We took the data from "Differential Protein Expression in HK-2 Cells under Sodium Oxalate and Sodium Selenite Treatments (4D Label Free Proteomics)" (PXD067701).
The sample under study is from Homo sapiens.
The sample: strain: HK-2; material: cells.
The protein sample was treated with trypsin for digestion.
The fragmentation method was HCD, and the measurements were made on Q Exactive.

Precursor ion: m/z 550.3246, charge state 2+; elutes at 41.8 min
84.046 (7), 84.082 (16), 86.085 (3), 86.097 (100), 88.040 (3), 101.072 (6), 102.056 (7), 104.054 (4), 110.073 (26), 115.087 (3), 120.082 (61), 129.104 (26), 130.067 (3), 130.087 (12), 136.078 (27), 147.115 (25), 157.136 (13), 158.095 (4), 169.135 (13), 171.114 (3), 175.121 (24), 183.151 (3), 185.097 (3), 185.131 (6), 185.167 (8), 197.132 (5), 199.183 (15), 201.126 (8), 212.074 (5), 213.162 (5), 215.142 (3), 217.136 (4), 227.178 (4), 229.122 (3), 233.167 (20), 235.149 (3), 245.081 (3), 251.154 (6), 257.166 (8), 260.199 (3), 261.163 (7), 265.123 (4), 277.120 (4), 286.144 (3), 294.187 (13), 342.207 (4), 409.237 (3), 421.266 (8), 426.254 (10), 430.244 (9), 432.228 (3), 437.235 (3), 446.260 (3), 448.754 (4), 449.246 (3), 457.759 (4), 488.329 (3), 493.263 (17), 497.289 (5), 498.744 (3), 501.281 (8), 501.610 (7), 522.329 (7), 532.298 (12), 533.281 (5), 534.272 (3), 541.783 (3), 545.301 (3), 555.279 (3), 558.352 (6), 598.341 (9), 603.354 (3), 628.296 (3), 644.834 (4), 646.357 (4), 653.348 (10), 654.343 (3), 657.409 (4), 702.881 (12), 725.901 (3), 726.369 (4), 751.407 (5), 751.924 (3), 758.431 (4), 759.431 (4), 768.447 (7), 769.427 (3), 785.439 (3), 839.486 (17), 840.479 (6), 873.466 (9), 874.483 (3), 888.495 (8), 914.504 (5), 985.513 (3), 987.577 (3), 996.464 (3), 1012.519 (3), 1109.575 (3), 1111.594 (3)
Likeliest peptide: FIAGLTAPPGR
ID confidence: 75%
Other candidates: something else (25%)
Explained peaks: 86.097 Imm-L/I, 120.082 Imm-F, 158.095 y1-NH3, 175.121 y1, 233.167 a2, 261.163 b2, 426.254 y4, 497.289 y5, 598.341 y6, 603.354 b6, 768.447 y8, 839.486 y9